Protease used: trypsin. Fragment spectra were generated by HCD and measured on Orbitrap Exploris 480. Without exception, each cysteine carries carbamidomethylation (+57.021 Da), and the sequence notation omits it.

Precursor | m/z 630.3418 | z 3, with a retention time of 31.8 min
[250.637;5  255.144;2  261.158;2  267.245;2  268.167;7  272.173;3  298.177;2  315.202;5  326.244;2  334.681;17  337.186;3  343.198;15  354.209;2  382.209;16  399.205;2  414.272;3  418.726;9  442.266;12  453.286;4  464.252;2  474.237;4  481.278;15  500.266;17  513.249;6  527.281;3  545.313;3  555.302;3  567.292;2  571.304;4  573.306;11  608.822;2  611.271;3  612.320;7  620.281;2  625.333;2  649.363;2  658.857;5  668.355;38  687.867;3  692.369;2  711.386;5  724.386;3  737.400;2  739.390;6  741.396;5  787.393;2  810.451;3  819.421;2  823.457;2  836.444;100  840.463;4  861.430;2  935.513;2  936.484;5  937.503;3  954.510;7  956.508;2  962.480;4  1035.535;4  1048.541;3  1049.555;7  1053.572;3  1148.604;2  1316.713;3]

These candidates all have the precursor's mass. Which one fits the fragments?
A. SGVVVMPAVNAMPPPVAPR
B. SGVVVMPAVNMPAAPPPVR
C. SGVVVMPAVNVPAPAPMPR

SGVVVMPAVNVPAPAPMPR, candidate C.

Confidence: 0.99
Peak assignments: y4^2+ = 250.637; y2-17 = 255.144; PAV internal = 268.167; y2 = 272.173; a4 = 315.202; y6^2+ = 334.681; PAPA internal = 337.186; b4 = 343.198; PAVN internal = 382.209; VMPA internal = 399.205; a5 = 414.272; y8^2+ = 418.726; b5 = 442.266; PAVNV internal = 481.278; y4 = 500.266; a6 = 545.313; b6-18 = 555.302; y5 = 571.304; b6 = 573.306; y13^2+ = 658.857; y6 = 668.355; y14^2+ = 724.386; y7 = 739.390; b8 = 741.396; y8-17 = 819.421; y16^2+ = 823.457; y8 = 836.444; b9 = 840.463; y9 = 935.513; b10 = 954.510; y10 = 1049.555; b11 = 1053.572; y13 = 1316.713